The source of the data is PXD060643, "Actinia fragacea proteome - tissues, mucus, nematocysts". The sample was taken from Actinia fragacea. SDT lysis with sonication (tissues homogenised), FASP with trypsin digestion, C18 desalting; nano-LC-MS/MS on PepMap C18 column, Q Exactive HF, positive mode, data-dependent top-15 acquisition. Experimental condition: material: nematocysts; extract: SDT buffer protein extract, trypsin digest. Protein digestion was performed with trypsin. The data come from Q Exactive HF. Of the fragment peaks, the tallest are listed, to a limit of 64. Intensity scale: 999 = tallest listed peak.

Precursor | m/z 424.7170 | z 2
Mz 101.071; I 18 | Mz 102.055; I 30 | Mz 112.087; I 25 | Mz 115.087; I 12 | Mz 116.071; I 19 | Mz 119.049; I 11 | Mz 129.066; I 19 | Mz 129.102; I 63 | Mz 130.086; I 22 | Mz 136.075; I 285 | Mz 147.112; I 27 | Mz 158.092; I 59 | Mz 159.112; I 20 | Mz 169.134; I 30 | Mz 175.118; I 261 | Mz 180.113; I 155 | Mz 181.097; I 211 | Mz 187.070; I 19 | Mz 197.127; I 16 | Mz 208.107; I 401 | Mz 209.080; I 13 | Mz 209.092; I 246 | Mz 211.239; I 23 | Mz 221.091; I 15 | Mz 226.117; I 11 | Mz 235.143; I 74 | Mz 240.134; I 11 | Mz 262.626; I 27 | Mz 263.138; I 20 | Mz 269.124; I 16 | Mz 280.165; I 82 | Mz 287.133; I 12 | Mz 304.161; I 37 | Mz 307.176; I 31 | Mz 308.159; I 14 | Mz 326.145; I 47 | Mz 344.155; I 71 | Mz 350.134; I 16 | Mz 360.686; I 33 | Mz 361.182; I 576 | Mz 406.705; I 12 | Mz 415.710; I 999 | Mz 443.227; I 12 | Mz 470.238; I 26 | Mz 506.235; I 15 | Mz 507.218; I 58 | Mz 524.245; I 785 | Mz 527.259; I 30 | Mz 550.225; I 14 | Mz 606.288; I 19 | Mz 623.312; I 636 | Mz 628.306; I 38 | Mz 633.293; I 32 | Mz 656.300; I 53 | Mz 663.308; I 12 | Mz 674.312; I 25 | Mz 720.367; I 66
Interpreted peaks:
175.118,y1+ +R
304.161,y2+ +E
361.182,y3+ +G
524.245,y4+ +Y
262.626,y4++
623.312,y5+ +V
720.367,y6+ +P
360.686,y6++
226.117,b2+ +QP
674.312,b6+
158.092,y1-NH3+
287.133,y2-NH3+
344.155,y3-NH3+
506.235,y4-H2O+
507.218,y4-NH3+
606.288,y5-NH3+
208.107,b2-H2O+
209.092,b2-NH3+
307.176,b3-H2O+
308.159,b3-NH3+
470.238,b4-H2O+
527.259,b5-H2O+
656.300,b6-H2O+
101.071,a1+
415.710,parent-H2O++
169.134,internal PV-CO
187.070,internal GE
197.127,internal PV
221.091,internal YG
235.143,internal VY-CO
263.138,internal VY
350.134,internal YGE
102.055,E immonium
112.087,R-NH3 immonium
136.075,Y immonium
Call: QPVYGER (99%)
Formula: C37H57N11O12; Monoisotopic mass: 847.4188 Da; Explained intensity: 85%; Protein: Uncharacterized protein LOC116306116 (LOC116306116, A0A6P8IXB5); Stretches of unproven order: none